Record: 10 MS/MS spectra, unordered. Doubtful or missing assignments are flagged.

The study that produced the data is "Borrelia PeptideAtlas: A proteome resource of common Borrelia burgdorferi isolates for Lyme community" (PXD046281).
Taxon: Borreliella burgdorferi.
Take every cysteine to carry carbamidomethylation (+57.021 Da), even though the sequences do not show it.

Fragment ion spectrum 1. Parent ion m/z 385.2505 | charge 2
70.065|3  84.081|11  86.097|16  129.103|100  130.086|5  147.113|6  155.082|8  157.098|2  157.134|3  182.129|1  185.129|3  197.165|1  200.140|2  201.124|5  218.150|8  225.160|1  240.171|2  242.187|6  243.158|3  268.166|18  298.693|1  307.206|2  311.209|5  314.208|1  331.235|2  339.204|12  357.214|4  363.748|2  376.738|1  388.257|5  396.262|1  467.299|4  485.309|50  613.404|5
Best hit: (+42.01)-LKPGLAK at M+1
Probability correct: 90%
Fragment assignments: [(70.065, "Imm-P"), (84.081, "Imm-K-NH3"), (86.097, "Imm-L/I"), (129.103, "y1-H2O+"), (130.086, "y1-NH3+"), (147.113, "y1+"), (200.140, "y2-H2O+"), (201.124, "y2-NH3+"), (218.150, "y2+"), (243.158, "y5++"), (268.166, "int. PGL"), (298.693, "y6-NH3++"), (307.206, "y6++"), (314.208, "y3-NH3+"), (331.235, "y3+"), (339.204, "int. PGLA"), (388.257, "y4+"), (396.262, "int. KPGL"), (485.309, "y5+"), (613.404, "y6+")]

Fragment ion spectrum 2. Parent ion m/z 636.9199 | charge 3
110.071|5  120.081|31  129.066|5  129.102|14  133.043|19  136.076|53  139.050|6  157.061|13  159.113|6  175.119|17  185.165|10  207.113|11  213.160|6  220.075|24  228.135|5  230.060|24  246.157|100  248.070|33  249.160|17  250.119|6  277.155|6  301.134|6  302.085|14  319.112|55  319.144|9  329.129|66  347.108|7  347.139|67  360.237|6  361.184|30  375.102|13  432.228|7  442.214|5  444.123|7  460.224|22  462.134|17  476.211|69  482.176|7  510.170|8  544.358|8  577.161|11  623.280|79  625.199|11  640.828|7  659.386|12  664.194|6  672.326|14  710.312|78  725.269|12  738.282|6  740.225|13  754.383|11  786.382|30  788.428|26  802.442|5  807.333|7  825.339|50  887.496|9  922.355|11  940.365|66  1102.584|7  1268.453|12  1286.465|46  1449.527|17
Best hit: NY(+79.97)EY(+79.97)ILKSDFN(+0.98)DAR
Probability correct: 95%
Fragment assignments: [(120.081, "Imm-F"), (136.076, "Imm-Y"), (175.119, "y1+"), (246.157, "y2+"), (361.184, "y3+"), (476.211, "y4+"), (623.280, "y5+"), (807.333, "y7-H2O+"), (825.339, "y7+")]

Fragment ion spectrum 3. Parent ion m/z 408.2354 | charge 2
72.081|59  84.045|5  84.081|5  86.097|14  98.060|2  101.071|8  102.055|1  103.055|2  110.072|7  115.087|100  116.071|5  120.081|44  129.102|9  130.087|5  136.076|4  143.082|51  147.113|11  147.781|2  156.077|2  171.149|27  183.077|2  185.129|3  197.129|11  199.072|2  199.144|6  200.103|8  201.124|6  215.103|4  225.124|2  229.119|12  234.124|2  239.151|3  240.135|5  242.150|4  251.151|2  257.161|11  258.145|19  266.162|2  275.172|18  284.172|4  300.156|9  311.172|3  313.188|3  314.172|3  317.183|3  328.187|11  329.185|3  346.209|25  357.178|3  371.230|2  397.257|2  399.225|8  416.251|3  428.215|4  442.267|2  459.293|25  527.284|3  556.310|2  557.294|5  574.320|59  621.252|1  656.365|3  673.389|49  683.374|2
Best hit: (+42.01)-VVDLAQK at M+1
Probability correct: 90%
Fragment assignments: [(72.081, "Imm-V"), (84.045, "Imm-Q-NH3"), (84.081, "Imm-K-NH3"), (86.097, "Imm-L/I"), (101.071, "Imm-Q"), (129.102, "y1-H2O+"), (130.087, "y1-NH3+"), (147.113, "y1+"), (185.129, "int. LA"), (200.103, "int. AQ"), (201.124, "int. DL-CO"), (215.103, "int. VD"), (229.119, "int. DL"), (257.161, "y2-H2O+"), (258.145, "y2-NH3+"), (275.172, "y2+"), (300.156, "int. DLA"), (313.188, "int. LAQ"), (328.187, "a3+"), (329.185, "y3-NH3+"), (346.209, "y3+"), (399.225, "parent-NH3++"), (428.215, "int. DLAQ"), (442.267, "y4-NH3+"), (459.293, "y4+"), (556.310, "y5-H2O+"), (557.294, "y5-NH3+"), (574.320, "y5+"), (656.365, "y6-NH3+"), (673.389, "y6+")]

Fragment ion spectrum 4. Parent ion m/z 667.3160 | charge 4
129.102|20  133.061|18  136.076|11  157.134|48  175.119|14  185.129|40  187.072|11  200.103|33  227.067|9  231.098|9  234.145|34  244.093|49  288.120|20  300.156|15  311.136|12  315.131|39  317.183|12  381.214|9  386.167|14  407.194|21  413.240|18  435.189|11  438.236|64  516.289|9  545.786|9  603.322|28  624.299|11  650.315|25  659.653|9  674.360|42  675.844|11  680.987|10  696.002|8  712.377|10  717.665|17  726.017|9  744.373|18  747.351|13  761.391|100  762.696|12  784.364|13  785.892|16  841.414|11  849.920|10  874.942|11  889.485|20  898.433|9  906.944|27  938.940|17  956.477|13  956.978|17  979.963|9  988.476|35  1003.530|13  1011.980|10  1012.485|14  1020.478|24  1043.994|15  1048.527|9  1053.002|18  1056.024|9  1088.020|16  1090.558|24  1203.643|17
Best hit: IADQAQYNQM(+15.99)HM(+15.99)LSNKSASQNVR
Probability correct: 99%
Fragment assignments: [(136.076, "Imm-Y"), (157.134, "a2+"), (175.119, "y1+"), (185.129, "b2+"), (300.156, "b3+"), (315.131, "int. ADQ"), (386.167, "int. ADQA"), (516.289, "y4+"), (545.786, "y10++"), (603.322, "y5+"), (674.360, "y6+"), (675.844, "y12++"), (712.377, "y13-CH4SO++"), (717.665, "b19+++"), (744.373, "y13++"), (761.391, "y7+"), (889.485, "y8+"), (906.944, "y16-CH4SO++"), (938.940, "y16++"), (988.476, "y17-CH4SO++"), (1003.530, "y9+"), (1020.478, "y17++"), (1090.558, "y10+"), (1203.643, "y11+")]

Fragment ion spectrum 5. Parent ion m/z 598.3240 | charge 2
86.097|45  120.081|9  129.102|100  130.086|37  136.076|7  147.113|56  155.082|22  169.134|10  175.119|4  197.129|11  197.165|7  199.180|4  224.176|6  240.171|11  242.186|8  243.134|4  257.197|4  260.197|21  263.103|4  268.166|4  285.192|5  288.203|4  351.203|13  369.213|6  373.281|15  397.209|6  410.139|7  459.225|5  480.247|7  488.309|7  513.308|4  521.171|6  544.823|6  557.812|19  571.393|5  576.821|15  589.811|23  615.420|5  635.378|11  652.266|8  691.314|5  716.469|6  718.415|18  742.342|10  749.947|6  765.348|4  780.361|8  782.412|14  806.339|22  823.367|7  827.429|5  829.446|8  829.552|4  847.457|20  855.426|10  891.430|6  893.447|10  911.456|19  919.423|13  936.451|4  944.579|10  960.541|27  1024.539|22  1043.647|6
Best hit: no confident match

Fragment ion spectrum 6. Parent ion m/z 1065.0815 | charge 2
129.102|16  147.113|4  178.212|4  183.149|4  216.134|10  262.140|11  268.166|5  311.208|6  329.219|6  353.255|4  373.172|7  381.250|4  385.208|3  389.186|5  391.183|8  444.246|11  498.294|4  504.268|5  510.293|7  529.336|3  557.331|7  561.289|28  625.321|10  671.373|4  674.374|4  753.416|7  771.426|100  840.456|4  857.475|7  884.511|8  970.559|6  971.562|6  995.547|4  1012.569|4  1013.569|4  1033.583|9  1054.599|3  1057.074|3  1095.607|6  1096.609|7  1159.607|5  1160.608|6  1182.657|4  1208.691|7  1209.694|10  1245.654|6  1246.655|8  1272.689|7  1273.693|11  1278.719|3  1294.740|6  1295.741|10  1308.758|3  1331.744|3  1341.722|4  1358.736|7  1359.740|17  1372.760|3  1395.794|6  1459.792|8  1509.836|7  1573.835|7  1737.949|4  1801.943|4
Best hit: SKLDLNSVLM(+15.99)QIPIGLEDK
Probability correct: 99%
Fragment assignments: [(129.102, "y1-H2O+"), (147.113, "y1+"), (216.134, "b2+"), (262.140, "y2+"), (268.166, "int. PIG"), (311.208, "b3-H2O+"), (329.219, "b3+"), (373.172, "y3-H2O+"), (381.250, "int. IPIG"), (389.186, "int. LM(+15.99)Q"), (391.183, "y3+"), (444.246, "b4+"), (504.268, "y4+"), (510.293, "int. PIGLE"), (529.336, "a5+"), (557.331, "b5+"), (561.289, "y5+"), (625.321, "int. PIGLED"), (671.373, "b6+"), (674.374, "y6+"), (753.416, "y7-H2O+"), (771.426, "y7+"), (840.456, "b8-NH3+"), (857.475, "b8+"), (884.511, "y8+"), (970.559, "b9+"), (971.562, "b9+ isotope"), (995.547, "y9-NH3+"), (1012.569, "y9+"), (1013.569, "y9+ isotope"), (1095.607, "y10-CH4SO+"), (1096.609, "y10-CH4SO+ isotope"), (1159.607, "y10+"), (1160.608, "y10+ isotope"), (1208.691, "y11-CH4SO+"), (1245.654, "b11+"), (1246.655, "b11+ isotope"), (1272.689, "y11+"), (1273.693, "y11+ isotope"), (1294.740, "b12-CH4SO+"), (1295.741, "b12-CH4SO+ isotope"), (1341.722, "b12-NH3+"), (1358.736, "b12+")]

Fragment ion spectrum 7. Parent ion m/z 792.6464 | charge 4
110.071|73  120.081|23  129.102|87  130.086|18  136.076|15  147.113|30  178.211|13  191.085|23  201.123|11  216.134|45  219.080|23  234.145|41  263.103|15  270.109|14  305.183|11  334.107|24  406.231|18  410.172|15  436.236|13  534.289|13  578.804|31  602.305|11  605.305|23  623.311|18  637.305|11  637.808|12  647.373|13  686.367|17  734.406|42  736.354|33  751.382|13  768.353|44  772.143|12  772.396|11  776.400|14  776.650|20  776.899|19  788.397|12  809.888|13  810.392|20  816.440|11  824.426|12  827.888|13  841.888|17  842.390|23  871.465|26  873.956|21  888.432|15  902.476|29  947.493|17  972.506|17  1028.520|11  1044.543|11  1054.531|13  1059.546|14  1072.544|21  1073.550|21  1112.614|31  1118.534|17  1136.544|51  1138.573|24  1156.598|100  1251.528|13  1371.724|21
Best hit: M(+15.99)ADIGIRDFTHFDFISKPSTHSIQTASK at M+1
Probability correct: 99%
Fragment assignments: [(110.071, "Imm-H"), (120.081, "Imm-F"), (129.102, "y1-H2O+"), (130.086, "y1-NH3+"), (147.113, "y1+"), (191.085, "a2+"), (201.123, "int. IS"), (216.134, "y2-H2O+"), (219.080, "b2+"), (234.145, "y2+"), (263.103, "int. DF"), (270.109, "b3-CH4SO+"), (305.183, "y3+"), (334.107, "b3+"), (406.231, "y4+"), (410.172, "int. FDF"), (436.236, "y8++"), (534.289, "y5+"), (578.804, "y11++"), (623.311, "int. PSTHSI"), (637.305, "b11++"), (637.808, "b11++ isotope"), (647.373, "y6+"), (686.367, "y13++"), (734.406, "y7+"), (768.353, "b13++"), (776.400, "parent-CH4SO++++"), (776.650, "parent-CH4SO++++ isotope"), (776.899, "parent-CH4SO++++ 2nd isotope"), (816.440, "y15++"), (824.426, "b8-CH4SO+"), (841.888, "b14++"), (842.390, "b14++ isotope"), (871.465, "y8+"), (873.956, "y16++"), (888.432, "b8+"), (947.493, "y17++"), (972.506, "y9+"), (1059.546, "y10+"), (1072.544, "b10-CH4SO+"), (1073.550, "b10-CH4SO+ isotope"), (1118.534, "b10-H2O+"), (1136.544, "b10+"), (1156.598, "y11+"), (1371.724, "y13+")]

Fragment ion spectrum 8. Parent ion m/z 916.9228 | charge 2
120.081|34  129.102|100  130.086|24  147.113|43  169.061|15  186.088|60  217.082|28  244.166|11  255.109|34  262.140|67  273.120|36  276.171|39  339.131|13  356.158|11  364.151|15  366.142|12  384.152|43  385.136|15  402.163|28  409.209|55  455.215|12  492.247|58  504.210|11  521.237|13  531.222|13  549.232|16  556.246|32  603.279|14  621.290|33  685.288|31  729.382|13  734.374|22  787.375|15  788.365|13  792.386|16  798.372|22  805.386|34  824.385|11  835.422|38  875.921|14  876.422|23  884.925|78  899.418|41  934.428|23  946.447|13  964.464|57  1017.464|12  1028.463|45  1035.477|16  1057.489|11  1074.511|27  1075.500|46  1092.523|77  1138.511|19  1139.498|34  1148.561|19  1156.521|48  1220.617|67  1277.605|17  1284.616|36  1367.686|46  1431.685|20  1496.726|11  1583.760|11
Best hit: ANSEFKQETLEM(+15.99)FDK
Probability correct: 99%
Fragment assignments: [(120.081, "Imm-F"), (129.102, "y1-H2O+"), (130.086, "y1-NH3+"), (147.113, "y1+"), (169.061, "b2-NH3+"), (186.088, "b2+"), (217.082, "int. SE"), (255.109, "b3-H2O+"), (262.140, "y2+"), (273.120, "b3+"), (276.171, "int. FK"), (364.151, "int. SEF"), (384.152, "b4-H2O+"), (385.136, "b4-NH3+"), (402.163, "b4+"), (409.209, "y3+"), (492.247, "y4-CH4SO+"), (521.237, "a5+"), (531.222, "b5-H2O+"), (549.232, "b5+"), (556.246, "y4+"), (621.290, "y5-CH4SO+"), (685.288, "y5+"), (734.374, "y6-CH4SO+"), (787.375, "b7-H2O+"), (788.365, "b7-NH3+"), (792.386, "y13-CH4SO++"), (798.372, "y6+"), (805.386, "b7+"), (824.385, "y13++"), (835.422, "y7-CH4SO+"), (884.925, "parent-CH4SO++"), (899.418, "y7+"), (934.428, "b8+"), (964.464, "y8-CH4SO+"), (1017.464, "b9-H2O+"), (1028.463, "y8+"), (1035.477, "b9+"), (1092.523, "y9-CH4SO+"), (1138.511, "y9-H2O+"), (1139.498, "y9-NH3+"), (1148.561, "b10+"), (1156.521, "y9+"), (1220.617, "y10-CH4SO+"), (1277.605, "b11+"), (1284.616, "y10+"), (1367.686, "y11-CH4SO+"), (1431.685, "y11+"), (1496.726, "y12-CH4SO+"), (1583.760, "y13-CH4SO+")]

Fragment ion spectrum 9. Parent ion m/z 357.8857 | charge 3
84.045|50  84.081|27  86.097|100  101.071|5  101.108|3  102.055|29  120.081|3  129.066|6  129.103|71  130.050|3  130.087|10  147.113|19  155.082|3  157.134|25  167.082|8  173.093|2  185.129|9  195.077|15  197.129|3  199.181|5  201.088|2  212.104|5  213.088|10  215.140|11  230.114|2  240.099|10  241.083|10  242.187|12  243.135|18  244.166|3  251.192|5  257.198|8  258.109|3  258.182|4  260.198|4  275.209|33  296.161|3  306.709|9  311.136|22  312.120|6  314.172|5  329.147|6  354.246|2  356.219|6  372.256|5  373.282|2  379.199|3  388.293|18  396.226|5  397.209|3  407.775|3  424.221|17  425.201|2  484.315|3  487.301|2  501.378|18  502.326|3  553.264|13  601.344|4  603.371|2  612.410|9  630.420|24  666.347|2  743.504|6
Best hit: NN(+0.98)VKNLLKK
Probability correct: 55%
Other possibilities: N(+0.98)NVKNLLKK - 35%
Fragment assignments for the first candidate: [(84.081, "Imm-K-NH3"), (86.097, "Imm-L/I"), (101.108, "Imm-K"), (129.103, "y1-H2O+"), (130.087, "y1-NH3+"), (147.113, "y1+"), (251.192, "y4++"), (257.198, "y2-H2O+"), (258.182, "y2-NH3+"), (275.209, "y2+"), (311.136, "b3-H2O+"), (312.120, "b3-NH3+"), (329.147, "b3+"), (388.293, "y3+"), (501.378, "y4+")]

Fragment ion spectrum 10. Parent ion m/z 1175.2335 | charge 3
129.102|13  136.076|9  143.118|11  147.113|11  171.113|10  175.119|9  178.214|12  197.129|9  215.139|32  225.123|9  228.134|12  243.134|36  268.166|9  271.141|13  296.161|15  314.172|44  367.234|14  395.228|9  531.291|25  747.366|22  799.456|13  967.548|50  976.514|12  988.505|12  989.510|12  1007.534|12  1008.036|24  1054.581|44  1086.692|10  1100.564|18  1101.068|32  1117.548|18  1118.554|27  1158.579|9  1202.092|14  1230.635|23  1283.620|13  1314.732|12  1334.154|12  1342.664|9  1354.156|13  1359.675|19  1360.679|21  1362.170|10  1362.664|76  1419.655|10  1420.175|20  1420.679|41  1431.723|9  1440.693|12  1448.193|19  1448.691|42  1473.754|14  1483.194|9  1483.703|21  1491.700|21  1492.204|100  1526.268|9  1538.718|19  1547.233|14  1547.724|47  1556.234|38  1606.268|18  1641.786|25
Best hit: unidentified